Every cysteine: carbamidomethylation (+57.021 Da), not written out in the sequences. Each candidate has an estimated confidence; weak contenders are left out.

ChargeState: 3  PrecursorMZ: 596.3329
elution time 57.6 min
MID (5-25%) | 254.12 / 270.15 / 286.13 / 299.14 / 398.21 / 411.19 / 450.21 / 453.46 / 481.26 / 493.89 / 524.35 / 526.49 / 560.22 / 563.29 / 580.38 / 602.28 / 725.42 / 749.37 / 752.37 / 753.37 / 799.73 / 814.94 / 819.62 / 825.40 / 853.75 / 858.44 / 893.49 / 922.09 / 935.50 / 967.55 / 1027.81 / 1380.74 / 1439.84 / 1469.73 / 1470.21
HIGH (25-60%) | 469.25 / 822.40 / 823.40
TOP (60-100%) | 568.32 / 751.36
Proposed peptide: ALNVAVVGAGLAGMITAMK
How sure: 0.99
Runners-up: none in contention
PTMs: none | Theoretical neutral mass: 1785.9845 Da | Mass error: -4.3 ppm | Bonds covered: 10 of 18 | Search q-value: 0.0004 | Precursor neutral mass: 1785.977 Da | Order taken from the database: L2-N3, V7-G10, G13-M14, T16-K19
Interpreted peaks: 751.36 y7, 568.32 b6, 822.40 y8, 469.25 b5, 823.40 y8 isotope, 752.37 y7 isotope, 450.21 y4, 935.50 y9, 858.44 y18 2+, 398.21 b4, 299.14 b3, 563.29 y5

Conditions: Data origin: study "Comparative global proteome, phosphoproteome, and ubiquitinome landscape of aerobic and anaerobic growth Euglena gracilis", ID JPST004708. The sample derives from Euglena gracilis. The sample: strain: NIES-48; material: cells; treatment: aerobic; medium: nitrogen-free modified Cramer-Myers medium pH 3.5; extract: K-epsilon-GG ubiquitin remnant peptide enrichment; method: timsTOF HT, 60 min gradient, DDA. The proteins were cleaved with trypsin. Fragment tolerance: 0.5 m/z.